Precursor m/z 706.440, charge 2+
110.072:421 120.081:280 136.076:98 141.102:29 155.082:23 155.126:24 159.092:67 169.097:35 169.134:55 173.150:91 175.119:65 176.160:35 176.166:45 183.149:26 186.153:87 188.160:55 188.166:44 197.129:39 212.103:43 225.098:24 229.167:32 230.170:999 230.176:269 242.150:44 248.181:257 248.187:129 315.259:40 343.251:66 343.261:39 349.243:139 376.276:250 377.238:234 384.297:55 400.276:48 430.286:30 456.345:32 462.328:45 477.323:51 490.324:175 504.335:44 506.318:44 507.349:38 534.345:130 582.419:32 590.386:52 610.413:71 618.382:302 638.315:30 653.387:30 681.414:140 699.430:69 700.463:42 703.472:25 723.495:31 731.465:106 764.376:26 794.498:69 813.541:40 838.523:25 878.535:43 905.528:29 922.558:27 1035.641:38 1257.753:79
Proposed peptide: (+229.16)-FLQLFGTK(+229.16)
Probability: 99%
Other contenders: n/a
Mods: a TMT 6/10/11-plex tag on the N-terminus and a TMT 6/10/11-plex tag on K8
Calculated mass: 1410.8641 Da
Matched intensity: 52%
Bond coverage: 7 of 7
Species: Homo sapiens
Fragment assignments:
110.072 421 unassigned
120.081 280 F immonium
136.076 98 unassigned
141.102 29 unassigned
155.082 23 unassigned
155.126 24 unassigned
159.092 67 unassigned
169.097 35 unassigned
169.134 55 unassigned
173.150 91 unassigned
175.119 65 unassigned
176.160 35 unassigned
176.166 45 unassigned
183.149 26 unassigned
186.153 87 unassigned
188.160 55 unassigned
188.166 44 unassigned
197.129 39 unassigned
212.103 43 unassigned
225.098 24 unassigned
229.167 32 unassigned
230.170 999 tag ion
230.176 269 unassigned
242.150 44 unassigned
248.181 257 unassigned
248.187 129 unassigned
315.259 40 unassigned
343.251 66 unassigned
343.261 39 unassigned
349.243 139 a_1
376.276 250 y_1
377.238 234 b_1
384.297 55 unassigned
400.276 48 unassigned
430.286 30 unassigned
456.345 32 unassigned
462.328 45 a_2
477.323 51 y_2
490.324 175 b_2
504.335 44 unassigned
506.318 44 unassigned
507.349 38 unassigned
534.345 130 y_3
582.419 32 unassigned
590.386 52 a_3
610.413 71 unassigned
618.382 302 b_3
638.315 30 unassigned
653.387 30 unassigned
681.414 140 y_4
699.430 69 unassigned
700.463 42 unassigned
703.472 25 a_4
723.495 31 unassigned
731.465 106 b_4
764.376 26 unassigned
794.498 69 y_5
813.541 40 unassigned
838.523 25 unassigned
878.535 43 b_5
905.528 29 y_6-17
922.558 27 y_6
1035.641 38 y_7
1257.753 79 unassigned

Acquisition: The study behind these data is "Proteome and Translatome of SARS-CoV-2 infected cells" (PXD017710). The sample was taken from Homo sapiens. Sample details: run type: fraction series; material: cells; fraction: 8. Peptides were generated by digestion with trypsin. The instrument was Q Exactive HF, and the fragmentation method was HCD.